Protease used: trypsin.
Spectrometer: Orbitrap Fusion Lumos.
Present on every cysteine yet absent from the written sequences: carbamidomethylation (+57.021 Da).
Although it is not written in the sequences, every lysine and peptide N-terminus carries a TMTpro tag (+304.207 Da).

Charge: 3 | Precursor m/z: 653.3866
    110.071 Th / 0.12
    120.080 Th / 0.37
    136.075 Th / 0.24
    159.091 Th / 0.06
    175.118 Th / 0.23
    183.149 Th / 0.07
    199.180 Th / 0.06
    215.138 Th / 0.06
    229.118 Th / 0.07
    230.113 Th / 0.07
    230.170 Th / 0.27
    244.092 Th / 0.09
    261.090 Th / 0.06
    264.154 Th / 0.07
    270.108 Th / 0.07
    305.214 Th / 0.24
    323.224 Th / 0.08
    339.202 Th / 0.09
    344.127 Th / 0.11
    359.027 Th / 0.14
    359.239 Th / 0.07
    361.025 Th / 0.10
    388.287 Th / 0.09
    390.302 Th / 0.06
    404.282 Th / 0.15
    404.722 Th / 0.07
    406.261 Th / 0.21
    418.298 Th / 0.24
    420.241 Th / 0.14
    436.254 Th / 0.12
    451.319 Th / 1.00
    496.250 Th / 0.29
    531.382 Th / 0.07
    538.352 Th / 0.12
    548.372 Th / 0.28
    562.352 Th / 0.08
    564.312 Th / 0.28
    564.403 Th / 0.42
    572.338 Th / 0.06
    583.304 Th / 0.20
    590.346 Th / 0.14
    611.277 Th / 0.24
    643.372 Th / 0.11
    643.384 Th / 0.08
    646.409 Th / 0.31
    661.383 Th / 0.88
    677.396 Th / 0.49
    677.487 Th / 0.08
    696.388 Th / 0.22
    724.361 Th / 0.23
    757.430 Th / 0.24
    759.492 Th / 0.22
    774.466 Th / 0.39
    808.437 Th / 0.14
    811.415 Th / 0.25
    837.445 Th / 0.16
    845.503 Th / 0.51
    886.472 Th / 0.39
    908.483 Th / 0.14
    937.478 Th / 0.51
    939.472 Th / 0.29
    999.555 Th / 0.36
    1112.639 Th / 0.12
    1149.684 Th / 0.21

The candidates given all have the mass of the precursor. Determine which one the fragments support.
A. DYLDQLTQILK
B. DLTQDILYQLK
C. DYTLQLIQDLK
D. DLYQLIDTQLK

DYLDQLTQILK, labeled A.

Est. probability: 99%
Marked peaks: 451.32 (y1), 564.40 (y2), 677.49 (y3), 420.24 (b1), 583.30 (b2), 696.39 (b3), 811.42 (b4), 939.47 (b5), 136.08 (imm. Y), 305.21 (tag ion)